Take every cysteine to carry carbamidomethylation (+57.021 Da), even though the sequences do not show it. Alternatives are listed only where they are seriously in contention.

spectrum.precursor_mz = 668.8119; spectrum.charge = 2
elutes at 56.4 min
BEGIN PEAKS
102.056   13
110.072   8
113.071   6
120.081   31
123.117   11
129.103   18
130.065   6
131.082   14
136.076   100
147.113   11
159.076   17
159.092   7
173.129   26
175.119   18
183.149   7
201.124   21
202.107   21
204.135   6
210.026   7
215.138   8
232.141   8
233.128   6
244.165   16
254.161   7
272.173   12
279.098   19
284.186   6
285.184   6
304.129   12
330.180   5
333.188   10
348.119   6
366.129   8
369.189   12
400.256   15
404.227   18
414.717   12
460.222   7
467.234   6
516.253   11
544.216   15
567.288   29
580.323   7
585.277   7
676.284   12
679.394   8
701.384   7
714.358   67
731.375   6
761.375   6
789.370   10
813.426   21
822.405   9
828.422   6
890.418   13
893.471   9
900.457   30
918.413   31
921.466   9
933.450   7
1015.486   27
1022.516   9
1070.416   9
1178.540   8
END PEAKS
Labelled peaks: 175.12 = y1 +R, 232.14 = y2 +G, 333.19 = y3 +T, 404.23 = y4 +A, 567.29 = y5 +Y, 714.36 = y6 +F, 813.43 = y7 +V, 900.46 = y8 +S, 1015.49 = y9 +D, 1178.54 = y10 +Y, 159.08 = b2 +GT, 304.13 = b3-H2O, 131.08 = a2, 279.10 = int(YD), 348.12 = int(YDS-H2O), 366.13 = int(YDS), 120.08 = immonium F, 136.08 = immonium Y
Call: GTYDSVFYATGR (confident, 99%)
PTMs: none; Monoisotopic mass: 1335.6095 Da; Explained intensity: 48%; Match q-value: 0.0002; From protein: Thioredoxin reductase (Esi_0051_0039, D7G3G5); Stretches of unproven order: G1-T2

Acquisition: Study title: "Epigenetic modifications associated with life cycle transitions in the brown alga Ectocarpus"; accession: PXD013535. Organism of origin: Ectocarpus siliculosus. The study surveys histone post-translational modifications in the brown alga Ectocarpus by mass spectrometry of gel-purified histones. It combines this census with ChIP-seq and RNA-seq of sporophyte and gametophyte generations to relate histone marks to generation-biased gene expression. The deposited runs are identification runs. For digestion, trypsin was used. The spectra come from Q Exactive HF-X, and fragmentation was by HCD.